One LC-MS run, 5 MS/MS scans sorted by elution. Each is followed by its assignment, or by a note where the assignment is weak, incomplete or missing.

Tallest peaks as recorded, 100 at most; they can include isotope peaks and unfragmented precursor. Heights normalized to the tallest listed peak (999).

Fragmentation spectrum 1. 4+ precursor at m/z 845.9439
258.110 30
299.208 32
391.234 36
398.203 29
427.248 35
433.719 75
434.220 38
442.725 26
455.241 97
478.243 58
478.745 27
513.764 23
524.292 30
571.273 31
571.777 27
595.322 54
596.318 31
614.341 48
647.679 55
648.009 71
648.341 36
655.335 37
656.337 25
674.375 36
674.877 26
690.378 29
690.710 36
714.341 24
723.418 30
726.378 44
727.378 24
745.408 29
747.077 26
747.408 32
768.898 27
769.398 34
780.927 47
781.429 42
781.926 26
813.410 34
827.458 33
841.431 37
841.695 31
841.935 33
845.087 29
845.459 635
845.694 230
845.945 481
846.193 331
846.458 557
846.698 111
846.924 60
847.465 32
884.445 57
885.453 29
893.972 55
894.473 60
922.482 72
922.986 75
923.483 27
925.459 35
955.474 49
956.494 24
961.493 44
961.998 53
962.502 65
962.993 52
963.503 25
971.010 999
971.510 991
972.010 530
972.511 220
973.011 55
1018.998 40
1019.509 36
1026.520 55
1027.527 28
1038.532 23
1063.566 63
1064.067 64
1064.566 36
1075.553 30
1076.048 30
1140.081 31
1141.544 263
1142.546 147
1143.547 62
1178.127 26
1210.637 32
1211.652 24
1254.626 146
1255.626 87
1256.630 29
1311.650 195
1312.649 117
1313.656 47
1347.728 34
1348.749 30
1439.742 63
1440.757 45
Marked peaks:
- y7, 723.418
- y12^2+, 614.341
- y14^2+ +YV, 745.408
- y15^2+ +A, 780.927
- y17^2+ +PE, 893.972
- y17^3+, 596.318
- y18^2+ +G, 922.482
- y19^2+ +P, 971.010
- y19^3+, 647.679
- y20^3+ +K, 690.378
- y21^2+ +G, 1063.566
- y22^3+ +L, 747.077
- b6, 524.292
- b7 +M, 655.335
- b8 +A, 726.378
- b9 +S, 813.410
- b10 +A, 884.445
- b10^2+, 442.725
- b11 +A, 955.474
- b11^2+, 478.243
- b12 +A, 1026.520
- b12^2+, 513.764
- b13 +D, 1141.544
- b13^2+, 571.273
- b14 +L, 1254.626
- b15 +G, 1311.650
- b16 +K, 1439.742
- b17^2+ +P, 768.898
- y12-NH3, 1210.637
- b9-H2O^2+, 398.203
- b10-H2O^2+, 433.719
- b22-NH3^2+, 1018.998
- p-NH3^4+, 841.431
- p^4+, 845.694
- internal-AAD, 258.110
- internal-LGK, 299.208
- b10-H2O^2+ iso1, 434.220
- b11^2+ iso1, 478.745
- b13^2+ iso1, 571.777
- y19^3+ iso1, 648.009
- y19^3+ iso2, 648.341
- b7 iso1, 656.337
- y20^3+ iso1, 690.710
- b8 iso1, 727.378
- y22^3+ iso1, 747.408
- b17^2+ iso1, 769.398
- y15^2+ iso1, 781.429
- y15^2+ iso2, 781.926
- p^4+ iso1, 845.945
- p^4+ iso2, 846.193
- b10 iso1, 885.453
- y17^2+ iso1, 894.473
- y18^2+ iso1, 922.986
- y18^2+ iso2, 923.483
- y19^2+ iso1, 971.510
- y19^2+ iso2, 972.010
- y19^2+ iso3, 972.511
- b12 iso1, 1027.527
- y21^2+ iso1, 1064.067
- y21^2+ iso2, 1064.566
- b13 iso1, 1142.546
- b13 iso2, 1143.547
- b14 iso1, 1255.626
- b14 iso2, 1256.630
- b15 iso1, 1312.649
- b15 iso2, 1313.656
- b16 iso1, 1440.757
Interpretation: RAPAGAMASAAADLGKPGPEAYVPGHGRPSLPGPR selected as M+1 (firm)
Calculated mass: 3378.7368 Da | Explained intensity: 74% | Cleavages seen: 17 of 34

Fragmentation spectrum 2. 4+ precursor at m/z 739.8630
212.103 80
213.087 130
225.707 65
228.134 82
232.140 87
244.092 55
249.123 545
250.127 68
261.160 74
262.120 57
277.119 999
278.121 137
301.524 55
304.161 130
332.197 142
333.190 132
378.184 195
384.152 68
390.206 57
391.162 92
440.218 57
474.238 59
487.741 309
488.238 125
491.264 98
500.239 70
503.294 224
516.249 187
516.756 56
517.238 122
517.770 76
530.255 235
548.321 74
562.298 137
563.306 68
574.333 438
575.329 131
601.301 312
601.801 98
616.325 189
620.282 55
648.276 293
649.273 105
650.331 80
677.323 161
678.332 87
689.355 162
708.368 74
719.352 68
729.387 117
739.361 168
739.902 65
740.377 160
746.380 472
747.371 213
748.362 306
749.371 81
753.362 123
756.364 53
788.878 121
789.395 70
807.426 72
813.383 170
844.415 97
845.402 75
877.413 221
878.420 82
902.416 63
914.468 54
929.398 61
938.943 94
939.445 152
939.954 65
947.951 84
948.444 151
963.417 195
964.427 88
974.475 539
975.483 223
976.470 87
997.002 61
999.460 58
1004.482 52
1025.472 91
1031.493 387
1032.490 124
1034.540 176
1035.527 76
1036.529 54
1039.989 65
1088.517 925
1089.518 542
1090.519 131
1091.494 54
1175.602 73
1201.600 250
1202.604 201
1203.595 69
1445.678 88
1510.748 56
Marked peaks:
- y3 +C[Carbamidomethyl]AK, 378.184
- y4 +L, 491.264
- y5 +A, 562.298
- y6 +D, 677.323
- y7 +A, 748.362
- y8 +E, 877.413
- y9 +A, 948.444
- y14, 1445.678
- y19^2+, 997.002
- b5, 517.238
- b6 +M, 648.276
- b9 +VTD, 963.417
- b14, 1510.748
- b18^2+, 947.951
- b19^2+ +L, 1004.482
- y4-NH3, 474.238
- b18-H2O^2+, 938.943
- b18-NH3^2+, 939.445
- b20-NH3^2+, 1031.493
- a6, 620.282
- internal-PITVH, 548.321
- y5 iso1, 563.306
- y6 iso1, 678.332
- y7 iso1, 749.371
- y8 iso1, 878.420
- b18-NH3^2+ iso1, 939.954
- b9 iso1, 964.427
Interpretation: RSESGMVTDPITVHPDATLAEADALC[Carbamidomethyl]AK selected as M+1 (fair) / RSESGMVTDPITVHPDATLAEADAIC[Carbamidomethyl]AK selected as M+1 (speculative)
I/L variants: identical fragment masses.

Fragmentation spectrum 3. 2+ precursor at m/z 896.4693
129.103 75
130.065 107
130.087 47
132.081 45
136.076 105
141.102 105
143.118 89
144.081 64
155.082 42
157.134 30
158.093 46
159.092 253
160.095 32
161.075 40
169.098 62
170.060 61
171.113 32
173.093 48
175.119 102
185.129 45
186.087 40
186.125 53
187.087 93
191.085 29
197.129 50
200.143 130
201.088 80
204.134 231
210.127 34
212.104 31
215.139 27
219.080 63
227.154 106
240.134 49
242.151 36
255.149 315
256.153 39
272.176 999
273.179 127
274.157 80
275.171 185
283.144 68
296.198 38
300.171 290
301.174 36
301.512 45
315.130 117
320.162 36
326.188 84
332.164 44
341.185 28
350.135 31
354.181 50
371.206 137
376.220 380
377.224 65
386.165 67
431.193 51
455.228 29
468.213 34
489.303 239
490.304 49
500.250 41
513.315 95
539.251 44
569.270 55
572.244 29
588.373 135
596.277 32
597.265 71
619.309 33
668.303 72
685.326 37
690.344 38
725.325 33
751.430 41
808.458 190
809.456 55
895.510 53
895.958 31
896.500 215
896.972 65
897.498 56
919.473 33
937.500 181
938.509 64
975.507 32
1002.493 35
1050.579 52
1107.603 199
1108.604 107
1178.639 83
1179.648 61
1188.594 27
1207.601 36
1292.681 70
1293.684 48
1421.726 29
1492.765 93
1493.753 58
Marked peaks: none
Interpretation: none found

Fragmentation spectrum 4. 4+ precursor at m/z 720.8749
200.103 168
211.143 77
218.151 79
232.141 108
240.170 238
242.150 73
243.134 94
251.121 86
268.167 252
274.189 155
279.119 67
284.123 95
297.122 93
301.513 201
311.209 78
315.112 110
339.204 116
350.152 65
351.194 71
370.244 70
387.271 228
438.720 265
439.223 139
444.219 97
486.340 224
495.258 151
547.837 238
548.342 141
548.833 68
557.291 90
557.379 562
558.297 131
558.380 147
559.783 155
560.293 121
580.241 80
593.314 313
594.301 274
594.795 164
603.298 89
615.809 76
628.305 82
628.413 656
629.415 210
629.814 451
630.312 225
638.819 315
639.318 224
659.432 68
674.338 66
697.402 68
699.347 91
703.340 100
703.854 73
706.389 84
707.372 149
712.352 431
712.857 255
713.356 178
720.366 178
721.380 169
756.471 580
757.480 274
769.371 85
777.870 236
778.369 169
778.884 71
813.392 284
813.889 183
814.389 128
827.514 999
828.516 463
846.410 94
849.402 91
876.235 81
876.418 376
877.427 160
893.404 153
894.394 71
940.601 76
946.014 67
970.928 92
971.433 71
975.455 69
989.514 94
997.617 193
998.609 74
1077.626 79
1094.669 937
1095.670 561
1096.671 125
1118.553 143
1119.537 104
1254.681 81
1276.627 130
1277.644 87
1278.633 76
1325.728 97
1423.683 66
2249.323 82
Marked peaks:
- y2 +VR, 274.189
- y3 +L, 387.271
- y4 +V, 486.340
- y5 +A, 557.379
- y6 +A, 628.413
- y7 +Q, 756.471
- y8 +A, 827.514
- y9 +I, 940.601
- y10 +G, 997.617
- y11 +P, 1094.669
- y11^2+, 547.837
- y12 +C[Carbamidomethyl], 1254.681
- y13 +A, 1325.728
- b3 +GHR, 351.194
- b5 +IE, 593.314
- b8^2+ +PGE, 438.720
- b9 +I, 989.514
- b9^2+, 495.258
- b10 +E, 1118.553
- b10^2+, 559.783
- b11^2+ +S, 603.298
- b12 +A, 1276.627
- b12^2+, 638.819
- b13 +F, 1423.683
- b13^2+, 712.352
- b14^2+ +M, 777.870
- b15^2+ +A, 813.392
- b16^2+ +C[Carbamidomethyl], 893.404
- y3-NH3, 370.244
- y11-NH3, 1077.626
- b11-H2O^2+, 594.301
- b12-H2O^2+, 629.814
- b13-H2O^2+, 703.340
- internal-AQ, 200.103
- internal-GIA, 242.150
- internal-IE, 243.134
- internal-PGI, 268.167
- internal-EPG, 284.123
- internal-C[Carbamidomethyl]PG, 315.112
- internal-PGIA, 339.204
- internal-AFM, 350.152
- b8^2+ iso1, 439.223
- y11^2+ iso1, 548.342
- y5 iso1, 558.380
- y6 iso1, 629.415
- b12-H2O^2+ iso1, 630.312
- b12^2+ iso1, 639.318
- b13^2+ iso1, 712.857
- b13^2+ iso2, 713.356
- y7 iso1, 757.480
- b14^2+ iso1, 778.369
- b15^2+ iso1, 813.889
- b15^2+ iso2, 814.389
- y8 iso1, 828.516
- y11 iso1, 1095.670
- y11 iso2, 1096.671
Interpretation: GHRIEPGEIESAFMAC[Carbamidomethyl]PGIAQAAVLVR selected as M+1 (firm)
Calculated mass: 2878.4582 Da | Explained intensity: 74% | Cleavages seen: 20 of 26

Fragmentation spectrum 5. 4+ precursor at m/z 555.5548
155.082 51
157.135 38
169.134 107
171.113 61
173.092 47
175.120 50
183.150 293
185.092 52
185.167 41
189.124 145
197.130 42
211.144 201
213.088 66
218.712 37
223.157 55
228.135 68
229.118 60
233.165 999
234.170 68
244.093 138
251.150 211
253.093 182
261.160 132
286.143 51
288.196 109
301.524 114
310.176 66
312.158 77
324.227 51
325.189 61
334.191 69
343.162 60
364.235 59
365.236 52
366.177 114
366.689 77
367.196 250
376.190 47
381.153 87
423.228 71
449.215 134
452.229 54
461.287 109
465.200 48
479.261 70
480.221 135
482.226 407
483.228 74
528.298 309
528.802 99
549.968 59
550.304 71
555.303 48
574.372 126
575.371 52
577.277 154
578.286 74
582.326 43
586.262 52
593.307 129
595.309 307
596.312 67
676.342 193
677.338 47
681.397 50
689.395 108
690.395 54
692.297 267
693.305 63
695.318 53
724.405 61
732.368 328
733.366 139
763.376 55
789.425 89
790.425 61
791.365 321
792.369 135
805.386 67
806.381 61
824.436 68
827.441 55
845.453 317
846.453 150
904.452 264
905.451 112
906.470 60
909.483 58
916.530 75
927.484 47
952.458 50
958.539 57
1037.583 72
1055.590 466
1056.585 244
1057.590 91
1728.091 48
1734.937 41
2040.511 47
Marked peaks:
- y2 +YK, 310.176
- y3 +G, 367.196
- y4 +N[Deamidated], 482.226
- y5 +L, 595.309
- y6 +H, 732.368
- y6^2+, 366.689
- y7 +L, 845.453
- y7^2+, 423.228
- y8 +I, 958.539
- y9 +P, 1055.590
- y9^2+, 528.298
- y15^3+, 549.968
- b2 +FL, 261.160
- b3 +D, 376.190
- b9, 952.458
- y4-NH3, 465.200
- a2, 233.165
- internal-PV-CO, 169.134
- internal-AV, 171.113
- internal-LP-CO, 183.150
- internal-DP-CO, 185.092
- internal-PV, 197.130
- internal-LP, 211.144
- internal-DP, 213.088
- internal-LH-CO, 223.157
- internal-GAV, 228.135
- internal-LD, 229.118
- internal-DGA, 244.093
- internal-LH, 251.150
- internal-HD, 253.093
- internal-DPV, 312.158
- internal-LPI, 324.227
- internal-DGAV, 343.162
- internal-ILH, 364.235
- internal-HLN[Deamidated], 366.177
- internal-HDGA, 381.153
- internal-DPVH, 449.215
- internal-PILH, 461.287
- internal-LHLN[Deamidated], 479.261
- internal-PILHL, 574.372
- internal-PVHDGA, 577.277
- internal-PILHLN[Deamidated], 689.395
- a2 iso1, 234.170
- y4 iso1, 483.228
- y9^2+ iso1, 528.802
- y15^3+ iso1, 550.304
- internal-PILHL iso1, 575.371
- y5 iso1, 596.312
- internal-PILHLN[Deamidated] iso1, 690.395
- y6 iso1, 733.366
- y7 iso1, 846.453
- y9 iso1, 1056.585
- y9 iso2, 1057.590
Interpretation: FLDPVHDGAVLPILHLN[Deamidated]GYK (firm)
Calculated mass: 2218.1786 Da | Mass error: +5.2 ppm | Explained intensity: 67% | Cleavages seen: 12 of 19

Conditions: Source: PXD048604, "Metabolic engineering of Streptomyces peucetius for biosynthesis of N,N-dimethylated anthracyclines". The sample under study is from Streptomyces peucetius subsp. caesius. Peptides were generated by digestion with trypsin. Fragmentation was carried out by HCD, with Q Exactive HF as the instrument.